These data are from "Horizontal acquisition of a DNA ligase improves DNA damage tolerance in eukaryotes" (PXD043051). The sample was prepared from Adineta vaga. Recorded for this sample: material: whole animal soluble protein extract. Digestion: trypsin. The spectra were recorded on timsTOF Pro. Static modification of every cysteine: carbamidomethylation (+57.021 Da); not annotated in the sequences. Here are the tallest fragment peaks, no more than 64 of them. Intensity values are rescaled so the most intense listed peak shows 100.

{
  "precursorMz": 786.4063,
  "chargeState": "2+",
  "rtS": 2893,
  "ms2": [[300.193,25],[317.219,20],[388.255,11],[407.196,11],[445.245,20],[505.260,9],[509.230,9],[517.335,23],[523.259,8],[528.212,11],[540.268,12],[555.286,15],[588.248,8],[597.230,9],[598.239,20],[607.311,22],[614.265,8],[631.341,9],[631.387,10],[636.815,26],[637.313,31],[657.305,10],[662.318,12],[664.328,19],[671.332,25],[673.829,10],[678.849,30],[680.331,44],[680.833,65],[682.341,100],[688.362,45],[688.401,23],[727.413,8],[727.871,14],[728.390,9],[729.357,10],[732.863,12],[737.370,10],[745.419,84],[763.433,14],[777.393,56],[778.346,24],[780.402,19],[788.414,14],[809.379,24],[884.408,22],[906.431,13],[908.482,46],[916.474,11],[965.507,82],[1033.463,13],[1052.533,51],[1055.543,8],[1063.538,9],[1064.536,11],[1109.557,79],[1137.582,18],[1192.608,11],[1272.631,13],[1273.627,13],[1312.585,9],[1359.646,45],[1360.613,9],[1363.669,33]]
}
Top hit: VISYGSGYGGNSLLGK
P(correct): 0.99
Alternative assignments: none in contention
Mods: none
Molecular formula: C70H110N18O23
Mass error: -0.7 ppm
Intensity explained: 61%
Bonds covered: 11 of 15
Residues whose order the peaks leave open: V1-I2, S12-L13, L14-K16
Fragment annotation: {"y3+": 317.219, "y5+": 517.335, "y6+": 631.387, "y7+": 688.401, "y8+": 745.419, "y9+": 908.482, "y10+": 965.507, "y11+": 1052.533, "y12+": 1109.557, "y12++": 555.286, "y13+": 1272.631, "y13++": 636.815, "y14+": 1359.646, "y14++": 680.331, "b3+": 300.193, "b6+": 607.311, "b7+": 664.328, "b9+": 884.408, "y8-H2O+": 727.413, "y8-NH3+": 728.390, "y14-H2O++": 671.332, "y15-H2O++": 727.871, "b4-H2O+": 445.245, "b8-H2O+": 809.379, "p-H2O++": 777.393, "y13++ M+1": 637.313, "y14++ M+1": 680.833, "y13+ M+1": 1273.627}